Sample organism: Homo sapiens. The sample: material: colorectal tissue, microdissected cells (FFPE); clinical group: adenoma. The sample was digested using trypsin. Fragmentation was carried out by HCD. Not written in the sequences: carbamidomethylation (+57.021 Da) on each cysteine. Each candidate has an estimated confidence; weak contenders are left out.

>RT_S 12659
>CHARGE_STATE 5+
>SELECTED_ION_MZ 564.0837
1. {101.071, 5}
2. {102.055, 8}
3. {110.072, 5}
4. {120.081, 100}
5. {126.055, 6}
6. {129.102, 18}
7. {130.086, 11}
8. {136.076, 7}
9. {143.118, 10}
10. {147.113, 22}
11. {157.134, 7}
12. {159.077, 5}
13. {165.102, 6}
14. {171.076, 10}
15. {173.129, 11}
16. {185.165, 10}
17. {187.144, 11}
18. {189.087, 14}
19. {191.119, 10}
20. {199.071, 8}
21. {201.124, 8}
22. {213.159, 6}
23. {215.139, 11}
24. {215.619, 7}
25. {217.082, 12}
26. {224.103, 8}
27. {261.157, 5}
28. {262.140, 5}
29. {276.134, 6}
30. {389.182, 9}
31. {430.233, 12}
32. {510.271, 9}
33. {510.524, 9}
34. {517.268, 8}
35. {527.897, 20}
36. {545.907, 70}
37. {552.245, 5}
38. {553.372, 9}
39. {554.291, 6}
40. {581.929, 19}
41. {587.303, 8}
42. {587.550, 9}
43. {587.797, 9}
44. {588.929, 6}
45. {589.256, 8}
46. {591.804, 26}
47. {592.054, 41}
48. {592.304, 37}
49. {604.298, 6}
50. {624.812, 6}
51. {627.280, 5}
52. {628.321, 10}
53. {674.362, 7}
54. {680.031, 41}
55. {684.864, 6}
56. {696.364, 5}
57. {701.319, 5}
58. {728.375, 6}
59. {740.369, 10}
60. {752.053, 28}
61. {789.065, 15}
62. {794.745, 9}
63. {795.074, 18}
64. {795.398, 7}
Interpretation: ESAFQSEPRISESLVRHASTSSPADK
P(correct): 90%
Modified residues: none
Calculated mass: 2815.3737 Da
Precursor mass error: +3.0 ppm
Share of listed intensity explained: 42%
Protein's organism: Homo sapiens
Explained peaks: 101.071 [imm Q] | 102.055 [a1] | 110.072 [imm H] | 120.081 [imm F] | 129.102 [y1-H2O] | 130.086 [y1-NH3] | 147.113 [y1] | 189.087 [a2] | 199.071 [b2-H2O] | 215.619 [y4++] | 217.082 [b2] | 262.140 [y2] | 430.233 [y4] | 517.268 [y5] | 604.298 [y6] | 628.321 [y12++] | 680.031 [y19+++] | 684.864 [y13++] | 728.375 [y14++] | 752.053 [y21+++] | 794.745 [y22+++] | 795.074 [y22+++ 13C]